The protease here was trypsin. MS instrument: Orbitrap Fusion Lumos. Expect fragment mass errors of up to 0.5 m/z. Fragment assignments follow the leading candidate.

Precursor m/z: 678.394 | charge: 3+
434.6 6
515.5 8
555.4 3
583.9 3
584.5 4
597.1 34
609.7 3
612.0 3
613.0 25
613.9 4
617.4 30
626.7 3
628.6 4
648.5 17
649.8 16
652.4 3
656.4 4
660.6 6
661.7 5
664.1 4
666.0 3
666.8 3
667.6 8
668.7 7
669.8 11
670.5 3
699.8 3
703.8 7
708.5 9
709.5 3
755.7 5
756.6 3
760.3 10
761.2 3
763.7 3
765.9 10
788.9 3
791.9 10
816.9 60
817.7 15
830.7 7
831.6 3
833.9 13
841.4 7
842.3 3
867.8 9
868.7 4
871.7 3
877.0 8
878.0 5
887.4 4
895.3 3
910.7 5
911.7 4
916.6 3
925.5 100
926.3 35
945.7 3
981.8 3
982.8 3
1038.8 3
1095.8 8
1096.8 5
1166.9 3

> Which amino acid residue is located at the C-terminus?
Arginine, R.

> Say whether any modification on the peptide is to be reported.
The answer is no.

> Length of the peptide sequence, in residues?
It contains 20 residues.

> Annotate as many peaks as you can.
y5 at 515.5 | y13++ at 656.4 | y15++ +NR at 791.9 | y17++ +AV at 877.0 | y18++ +P at 925.5 | y18+++ at 617.4 | b11++ at 583.9 | b13++ +PA at 667.6 | b15++ +AL at 760.3 | b17++ +GG at 816.9

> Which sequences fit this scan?
SPPAVNRPLFSPAALGGIIR, very high